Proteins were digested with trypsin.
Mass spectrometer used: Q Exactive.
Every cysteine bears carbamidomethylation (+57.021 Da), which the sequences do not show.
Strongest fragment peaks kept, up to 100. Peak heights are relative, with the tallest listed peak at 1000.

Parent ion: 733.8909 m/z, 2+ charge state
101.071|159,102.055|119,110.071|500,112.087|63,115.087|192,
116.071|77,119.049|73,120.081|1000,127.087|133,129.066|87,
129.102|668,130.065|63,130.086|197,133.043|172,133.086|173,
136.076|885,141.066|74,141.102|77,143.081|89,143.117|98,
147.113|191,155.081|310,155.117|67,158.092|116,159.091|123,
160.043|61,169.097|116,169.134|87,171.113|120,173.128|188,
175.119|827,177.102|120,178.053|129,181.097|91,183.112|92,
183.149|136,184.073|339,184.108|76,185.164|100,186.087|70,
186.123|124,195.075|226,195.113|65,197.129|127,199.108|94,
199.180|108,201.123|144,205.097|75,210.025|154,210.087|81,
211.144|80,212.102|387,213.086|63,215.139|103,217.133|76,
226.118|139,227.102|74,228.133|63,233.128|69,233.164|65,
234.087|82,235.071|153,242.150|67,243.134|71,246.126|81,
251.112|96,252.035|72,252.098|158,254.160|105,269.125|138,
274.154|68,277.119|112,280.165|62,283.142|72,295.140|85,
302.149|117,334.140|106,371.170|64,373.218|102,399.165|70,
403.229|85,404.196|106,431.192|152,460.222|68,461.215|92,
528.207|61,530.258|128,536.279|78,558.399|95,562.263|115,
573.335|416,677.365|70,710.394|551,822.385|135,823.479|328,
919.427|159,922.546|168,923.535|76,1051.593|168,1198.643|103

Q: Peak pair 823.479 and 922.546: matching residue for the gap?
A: A residue mass of 99.068, that of valine (V), matches the observed gap of 99.067.

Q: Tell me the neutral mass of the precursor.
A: In daltons, 1465.767, from (m/z − 1.00728) × 2.

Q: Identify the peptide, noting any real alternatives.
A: NPGFEVIHGLLDR
Probability: 0.99

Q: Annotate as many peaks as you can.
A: y1 at 175.119 | y3 at 403.229 | y5 at 573.335 | y6 at 710.394 | y7 at 823.479 | y8 at 922.546 | y9 at 1051.593 | b2 at 212.102 | b3 at 269.125 | y1-NH3 at 158.092 | b2-NH3 at 195.075 | b3-H2O at 251.112 | b3-NH3 at 252.098 | b4-NH3 at 399.165 | b5-NH3 at 528.207 | a2 at 184.108 | internal PGF at 302.149 | internal GFE at 334.140 | internal PGFE at 431.192 | internal PGFEV at 530.258 | immonium E at 102.055 | immonium H at 110.071 | immonium R-NH3 at 112.087 | immonium F at 120.081

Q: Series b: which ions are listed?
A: b2 and b3.

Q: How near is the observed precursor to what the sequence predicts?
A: With a calculated m/z of 733.8912, the error comes to -0.4 ppm.

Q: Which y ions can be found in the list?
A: y1, y3, y5, y6, y7, y8 and y9.

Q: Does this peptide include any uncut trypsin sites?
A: Count: 0.